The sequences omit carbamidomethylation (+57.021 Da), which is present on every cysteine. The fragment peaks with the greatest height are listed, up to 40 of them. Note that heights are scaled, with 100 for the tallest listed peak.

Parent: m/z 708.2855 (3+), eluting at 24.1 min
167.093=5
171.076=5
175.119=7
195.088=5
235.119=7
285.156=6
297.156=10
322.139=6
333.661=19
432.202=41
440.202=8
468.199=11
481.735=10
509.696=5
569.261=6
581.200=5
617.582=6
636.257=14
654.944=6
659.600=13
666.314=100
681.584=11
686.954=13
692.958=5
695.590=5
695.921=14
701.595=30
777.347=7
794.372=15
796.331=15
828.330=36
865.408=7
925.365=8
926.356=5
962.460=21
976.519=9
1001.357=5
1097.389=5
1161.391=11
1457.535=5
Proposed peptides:
  AW(+15.99)GHPCEM(+15.99)CPAQPHPCR 55%
  AW(+15.99)GHP(+15.99)CEMCPAQPHPCR 20%
The peaks do not settle the modification site.
Neutral mass: 2121.835 Da
Assigned peaks, taking the likeliest candidate: y5 = 666.314, y3 = 432.202, y13^2+ = 828.330, y8 = 962.460, y5^2+ = 333.661, y13-64^2+ = 796.331, y6 = 794.372, precursor-64^3+ = 686.954, b9 = 1161.391, b4 = 468.199, internal PAQ = 297.156, y8^2+ = 481.735, y15^2+ = 925.365, a4 = 440.202, internal HP = 235.119, y6-17 = 777.347, y7 = 865.408, y1 = 175.119, y4 = 569.261, b12 = 1457.535, internal GH-28 = 167.093, b8 = 1001.357, b9^2+ = 581.200, b9-64 = 1097.389, internal GH = 195.088

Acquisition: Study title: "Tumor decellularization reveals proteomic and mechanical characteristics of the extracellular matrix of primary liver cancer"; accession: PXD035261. Source species: Homo sapiens. Proteins were cut into peptides with trypsin. Instrument and fragmentation method: Orbitrap Fusion Lumos, HCD.